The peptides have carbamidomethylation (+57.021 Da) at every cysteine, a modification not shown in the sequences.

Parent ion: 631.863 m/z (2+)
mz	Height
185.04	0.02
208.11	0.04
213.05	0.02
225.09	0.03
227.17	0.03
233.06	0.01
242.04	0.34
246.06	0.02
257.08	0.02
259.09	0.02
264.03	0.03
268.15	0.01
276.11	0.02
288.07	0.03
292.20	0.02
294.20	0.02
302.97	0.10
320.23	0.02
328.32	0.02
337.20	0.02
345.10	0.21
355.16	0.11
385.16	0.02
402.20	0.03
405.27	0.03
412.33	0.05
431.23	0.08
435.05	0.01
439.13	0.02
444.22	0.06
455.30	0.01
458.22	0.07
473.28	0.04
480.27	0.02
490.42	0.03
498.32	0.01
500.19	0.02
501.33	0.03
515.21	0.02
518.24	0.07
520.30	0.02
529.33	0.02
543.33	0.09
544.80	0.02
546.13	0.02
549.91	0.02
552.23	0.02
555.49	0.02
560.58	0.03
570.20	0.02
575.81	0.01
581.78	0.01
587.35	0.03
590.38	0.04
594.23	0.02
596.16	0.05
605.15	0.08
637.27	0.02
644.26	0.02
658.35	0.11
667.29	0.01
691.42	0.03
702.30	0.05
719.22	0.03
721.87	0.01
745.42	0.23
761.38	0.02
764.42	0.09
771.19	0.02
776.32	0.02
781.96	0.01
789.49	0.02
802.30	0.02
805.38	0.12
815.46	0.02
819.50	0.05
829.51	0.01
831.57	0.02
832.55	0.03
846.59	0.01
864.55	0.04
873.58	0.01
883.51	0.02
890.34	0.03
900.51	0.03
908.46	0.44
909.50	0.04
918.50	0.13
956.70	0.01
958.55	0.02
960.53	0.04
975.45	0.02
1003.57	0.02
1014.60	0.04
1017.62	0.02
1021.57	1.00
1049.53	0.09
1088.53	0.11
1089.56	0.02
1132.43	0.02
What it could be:
* LQLYSDVVGLR	firm, 99%
Mods: none
Elemental formula: C57H95N15O17
Calculated mass: 1261.7030 Da
Cleavages seen: 9 of 10
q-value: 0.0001
Assignments: 288.07 y2, 345.10 y3, 444.22 y4, 543.33 y5, 658.35 y6, 745.42 y7, 908.46 y8, 1021.57 y9, 242.04 b2, 355.16 b3, 518.24 b4, 819.50 b7, 918.50 b8, 975.45 b9, 1088.53 b10, 1003.57 y9-H2O, 225.09 b2-NH3, 501.33 b4-NH3, 587.35 b5-H2O, 702.30 b6-H2O, 802.30 b7-NH3, 900.51 b8-H2O, 909.50 y8 13C, 1089.56 b10 13C

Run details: Sample species: Leishmania donovani. Experimental condition: strain: HU3; material: promastigote cells; time: mid-logarithmic growth phase; medium: RPMI with 10% fetal bovine serum and hemin. Protein digestion was performed with trypsin. The data come from LTQ Orbitrap Velos. MS2 resolution: low (0.5 m/z tolerance).